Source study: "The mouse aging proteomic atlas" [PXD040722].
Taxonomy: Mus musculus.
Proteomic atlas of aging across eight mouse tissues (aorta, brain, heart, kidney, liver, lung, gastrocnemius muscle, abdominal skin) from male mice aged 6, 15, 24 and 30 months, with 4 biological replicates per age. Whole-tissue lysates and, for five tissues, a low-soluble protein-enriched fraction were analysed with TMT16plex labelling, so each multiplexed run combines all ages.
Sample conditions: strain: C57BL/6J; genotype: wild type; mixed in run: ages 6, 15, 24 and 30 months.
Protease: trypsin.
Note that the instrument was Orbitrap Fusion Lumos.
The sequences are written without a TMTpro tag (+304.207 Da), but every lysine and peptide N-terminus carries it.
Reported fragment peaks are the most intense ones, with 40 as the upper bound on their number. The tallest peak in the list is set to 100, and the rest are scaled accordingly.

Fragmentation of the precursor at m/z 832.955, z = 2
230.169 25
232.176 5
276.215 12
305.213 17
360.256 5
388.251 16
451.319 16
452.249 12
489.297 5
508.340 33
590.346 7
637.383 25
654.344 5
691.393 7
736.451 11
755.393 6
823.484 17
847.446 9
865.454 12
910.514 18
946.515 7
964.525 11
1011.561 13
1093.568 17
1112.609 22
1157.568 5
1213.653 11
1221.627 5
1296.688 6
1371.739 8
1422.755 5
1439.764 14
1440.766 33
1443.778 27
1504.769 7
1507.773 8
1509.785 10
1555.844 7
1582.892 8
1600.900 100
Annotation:
| m/z | ion |
|---|---|
| 451.32 | y1 +K |
| 508.34 | y2 +G |
| 637.38 | y3 +E |
| 736.45 | y4 +V |
| 823.48 | y5 +S |
| 910.51 | y6 +S |
| 1011.56 | y7 +T |
| 1112.61 | y8 +T |
| 1213.65 | y9 +T |
| 452.25 | b1 +M(ox) |
| 654.34 | b3 +TT |
| 755.39 | b4 +T |
| 1157.57 | b8 |
| 489.30 | b2-CH4SO |
| 590.35 | b3-CH4SO |
| 691.39 | b4-CH4SO |
| 865.45 | b6-CH4SO |
| 964.53 | b7-CH4SO |
| 1093.57 | b8-CH4SO |
| 305.21 | intact tag |
Potential peptides:
  M(ox)TTTSSVEGK [0.99]
Mods: oxidation on M1 | Chemical formula: C57[13C]14H123N13[15N]4O25S | Theoretical neutral mass: 1663.8948 Da | Intensity explained: 46% | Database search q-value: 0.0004 | Source protein: Dihydrofolate reductase (Dhfr, P00375) | Protein positions: 38-47 | Taxon: Mus musculus | Observed mass: 1663.895 Da